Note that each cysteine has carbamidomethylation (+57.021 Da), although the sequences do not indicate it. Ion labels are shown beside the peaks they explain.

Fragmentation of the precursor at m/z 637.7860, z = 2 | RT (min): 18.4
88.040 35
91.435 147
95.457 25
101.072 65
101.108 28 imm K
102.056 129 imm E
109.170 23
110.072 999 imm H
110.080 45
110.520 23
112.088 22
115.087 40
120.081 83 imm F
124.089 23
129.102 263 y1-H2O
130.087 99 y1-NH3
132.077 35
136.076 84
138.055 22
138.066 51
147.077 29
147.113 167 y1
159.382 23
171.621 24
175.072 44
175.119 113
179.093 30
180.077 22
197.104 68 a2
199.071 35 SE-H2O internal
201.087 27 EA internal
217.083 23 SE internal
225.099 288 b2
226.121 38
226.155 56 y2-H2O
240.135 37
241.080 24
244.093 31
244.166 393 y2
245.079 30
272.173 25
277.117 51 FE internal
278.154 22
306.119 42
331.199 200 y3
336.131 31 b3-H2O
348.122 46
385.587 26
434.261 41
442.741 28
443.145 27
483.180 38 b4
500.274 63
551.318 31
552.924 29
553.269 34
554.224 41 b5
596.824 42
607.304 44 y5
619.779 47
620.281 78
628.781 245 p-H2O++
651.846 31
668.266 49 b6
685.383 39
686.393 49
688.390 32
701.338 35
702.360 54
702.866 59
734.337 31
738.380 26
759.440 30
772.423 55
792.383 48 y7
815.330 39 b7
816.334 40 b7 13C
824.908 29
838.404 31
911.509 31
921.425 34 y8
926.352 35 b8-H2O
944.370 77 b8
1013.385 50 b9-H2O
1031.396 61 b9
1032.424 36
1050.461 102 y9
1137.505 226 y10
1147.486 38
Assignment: HSEEANFESPK
Confidence in the match: 0.99
Next best: none
Modifications: none
Calculated mass: 1273.5575 Da
Share of listed intensity explained: 64%
Cleavages seen: 10 of 10
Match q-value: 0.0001
Species: Mus musculus
Neutral mass: 1273.557 Da

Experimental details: Sampled organism(s): Mus musculus. Recorded for this sample: strain: B16F10; material: cells; genotype: stable expression of TurboID-MFN2; extract: streptavidin pull-down of biotinylated proteins. Digestion enzyme: trypsin. Precursors were fragmented using HCD; instrument: Q Exactive.